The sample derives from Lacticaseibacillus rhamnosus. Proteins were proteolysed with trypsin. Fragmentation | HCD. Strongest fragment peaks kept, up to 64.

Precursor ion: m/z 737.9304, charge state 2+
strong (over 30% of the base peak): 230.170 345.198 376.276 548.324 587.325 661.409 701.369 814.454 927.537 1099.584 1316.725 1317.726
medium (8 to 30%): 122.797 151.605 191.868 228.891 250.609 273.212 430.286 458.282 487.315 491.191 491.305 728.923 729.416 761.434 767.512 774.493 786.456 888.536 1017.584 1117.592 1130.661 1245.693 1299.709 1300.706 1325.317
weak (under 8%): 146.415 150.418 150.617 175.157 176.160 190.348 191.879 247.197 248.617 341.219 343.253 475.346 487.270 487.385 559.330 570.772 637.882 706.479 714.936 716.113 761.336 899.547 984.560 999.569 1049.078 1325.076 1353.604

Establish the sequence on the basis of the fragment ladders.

Precursor record: m/z 737.9304 | charge 2+ | neutral mass 1473.846 Da.

y series, read from the C-terminus, starting from water plus a proton (19.018):
y1 376.276: +357.258 = K(+229.16)
y2 491.305: +115.029 = D
y3 548.324: +57.019 = G
y4 661.409: +113.085 = L/I
y5 774.493: +113.084 = L/I
y6 888.536: +114.043 = N
y7 1017.584: +129.048 = E
y8 1130.661: +113.077 = L/I
Subtract the last y ion from the whole peptide (MH+): 344.19 = D with the terminal +229.16

b ladder, starting at 1.007 for a proton, read from the N-terminus:
b1 345.198: +344.191 = D with the terminal +229.16
b2 458.282: +113.084 = L/I
b3 587.325: +129.043 = E
b4 701.369: +114.044 = N
b5 814.454: +113.085 = L/I
b6 927.537: +113.083 = L/I
b7 984.560: +57.023 = G
b8 1099.584: +115.024 = D
Step from the final b ion to the whole peptide (MH+ - H2O): 357.26 = K(+229.16)

The matching sequence is [TMT6plex]-DIENLLGDK[TMT6plex], which has a calculated mass of 1473.844 Da. The steps do not tell L from I, so the letters chosen there are not shown by the ladders.

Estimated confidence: 99%
Marked peaks: 230.170 tag ion; 341.219 int(NLL); 345.198 b1+; 376.276 y1+; 430.286 a2+; 458.282 b2+; 491.305 y2+; 548.324 y3+; 559.330 a3+; 587.325 b3+; 661.409 y4+; 701.369 b4+; 728.923 parent-H2O++; 729.416 parent-NH3++; 774.493 y5+; 786.456 a5+; 814.454 b5+; 888.536 y6+; 899.547 a6+; 927.537 b6+; 984.560 b7+; 999.569 y7-H2O+; 1017.584 y7+; 1099.584 b8+; 1130.661 y8+